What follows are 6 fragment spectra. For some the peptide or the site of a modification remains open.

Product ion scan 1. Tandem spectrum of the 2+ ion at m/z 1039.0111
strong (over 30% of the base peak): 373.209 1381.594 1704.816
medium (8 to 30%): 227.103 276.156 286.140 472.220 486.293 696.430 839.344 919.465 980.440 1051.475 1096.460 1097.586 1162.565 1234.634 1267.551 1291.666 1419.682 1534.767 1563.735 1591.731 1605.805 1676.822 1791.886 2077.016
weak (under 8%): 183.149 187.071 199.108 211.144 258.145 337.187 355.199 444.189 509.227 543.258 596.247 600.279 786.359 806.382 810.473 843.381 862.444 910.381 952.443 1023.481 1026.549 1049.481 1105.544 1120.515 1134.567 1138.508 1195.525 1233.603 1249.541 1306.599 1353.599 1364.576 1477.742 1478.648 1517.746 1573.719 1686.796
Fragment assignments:
276.156  y2 +EK
373.209  y3 +P
486.293  y4 +L
696.430  y6 +PL
810.473  y7 +N
1026.549  y9 +SE
1097.586  y10 +A
1234.634  y11 +H
1291.666  y12 +G
1477.742  y13 +W
1534.767  y14 +G
1605.805  y15 +A
1791.886  y16 +W
187.071  b2 +DA
286.140  b3 +V
472.220  b4 +W
543.258  b5 +A
600.279  b6 +G
786.359  b7 +W
843.381  b8 +G
980.440  b9 +H
1051.475  b10 +A
1138.508  b11 +S
1267.551  b12 +E
1381.594  b13 +N
1478.648  b14 +P
1591.731  b15 +L
1704.816  b16 +L
355.199  y3-H2O
1517.746  y14-NH3
1249.541  b12-H2O
1364.576  b13-NH3
1573.719  b15-H2O
1686.796  b16-H2O
258.145  a3
952.443  a9
1023.481  a10
1353.599  a13
1563.735  a15
1676.822  a16
2077.016  prec
183.149  int PL-CO
199.108  int PE-CO
211.144  int PL
227.103  int PE
Best hit: DAVWAGWGHASENPLLPEK
ID confidence: 0.99
Precursor neutral mass: 2076.008 Da
Cleavage: one end was not made by the enzyme

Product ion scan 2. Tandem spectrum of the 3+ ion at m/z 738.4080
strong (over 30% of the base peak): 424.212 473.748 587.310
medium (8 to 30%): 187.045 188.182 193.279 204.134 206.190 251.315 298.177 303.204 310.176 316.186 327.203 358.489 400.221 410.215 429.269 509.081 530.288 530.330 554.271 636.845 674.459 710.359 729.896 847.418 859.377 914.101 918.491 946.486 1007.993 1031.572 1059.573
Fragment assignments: none made
Best hit: unassigned
Precursor neutral mass: 2212.202 Da

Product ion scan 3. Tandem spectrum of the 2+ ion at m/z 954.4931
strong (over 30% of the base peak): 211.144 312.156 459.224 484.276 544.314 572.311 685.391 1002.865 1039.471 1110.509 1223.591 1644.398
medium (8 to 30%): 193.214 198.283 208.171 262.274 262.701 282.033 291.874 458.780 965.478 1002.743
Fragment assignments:
1039.471  y10
1110.509  y11 +A
1223.591  y12 +I
211.144  b2 +LP
572.311  b5 +VDF
685.391  b6 +I
544.314  a5
312.156  int PVD
459.224  int PVDF
Best hit: LPVDFIIADAFSADANTK
ID confidence: 0.90
Precursor neutral mass: 1906.972 Da
Cleavage: one end was not made by the enzyme

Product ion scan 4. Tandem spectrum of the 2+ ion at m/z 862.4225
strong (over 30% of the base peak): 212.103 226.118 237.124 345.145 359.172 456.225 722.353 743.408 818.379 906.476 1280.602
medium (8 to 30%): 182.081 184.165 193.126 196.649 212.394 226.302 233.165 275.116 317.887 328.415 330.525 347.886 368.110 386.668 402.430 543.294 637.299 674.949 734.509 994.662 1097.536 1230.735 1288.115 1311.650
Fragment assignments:
182.081  y1 +Y
345.145  y2 +Y
818.379  y6
543.294  b5
743.408  b7 +SL
906.476  b8 +Y
359.172  int PNF
637.299  int PQFTY
722.353  int PNFSLY
Best hit: LAPNFSLYPQFTYY
ID confidence: 0.90
Precursor neutral mass: 1722.830 Da
Cleavage: one end was not made by the enzyme

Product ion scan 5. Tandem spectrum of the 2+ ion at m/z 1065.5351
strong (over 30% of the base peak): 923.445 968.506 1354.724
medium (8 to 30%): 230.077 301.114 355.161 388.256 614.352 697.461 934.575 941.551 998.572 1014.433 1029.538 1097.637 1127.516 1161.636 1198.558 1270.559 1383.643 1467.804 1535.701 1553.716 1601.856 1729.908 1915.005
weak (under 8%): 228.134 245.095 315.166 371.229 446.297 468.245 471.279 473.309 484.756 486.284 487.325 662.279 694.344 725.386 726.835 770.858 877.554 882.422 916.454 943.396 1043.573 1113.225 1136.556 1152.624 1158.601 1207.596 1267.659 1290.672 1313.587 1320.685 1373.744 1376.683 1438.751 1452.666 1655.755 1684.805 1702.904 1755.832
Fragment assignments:
473.309  y5
1043.573  y10
1158.601  y11 +D
1354.724  y13 +PV
1467.804  y14 +L
1729.908  y16 +DF
230.077  b2 +ND
301.114  b3 +A
662.279  b6 +VDF
Best hit: NDAVDFLPVDNVEIDGVGIK isolated at M+1
ID confidence: 0.90
Precursor neutral mass: 2129.056 Da (M+1 peak)

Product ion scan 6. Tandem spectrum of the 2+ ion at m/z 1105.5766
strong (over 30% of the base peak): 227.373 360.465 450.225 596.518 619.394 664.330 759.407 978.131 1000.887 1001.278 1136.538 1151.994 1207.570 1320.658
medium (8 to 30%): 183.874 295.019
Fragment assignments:
450.225  y4
1136.538  y10
1207.570  y11 +A
1320.658  y12 +L
664.330  b7
759.407  b8-H2O
Best hit: SALSYAALILADSEIEISSEK
ID confidence: 0.90
Precursor neutral mass: 2209.139 Da
Cleavage: one end was not made by the enzyme

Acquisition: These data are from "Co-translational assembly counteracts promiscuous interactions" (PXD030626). The material is from Saccharomyces cerevisiae. Digestion enzyme: trypsin. Instrument: Orbitrap Fusion Lumos. Note that fragments of known charge are reported as if singly charged.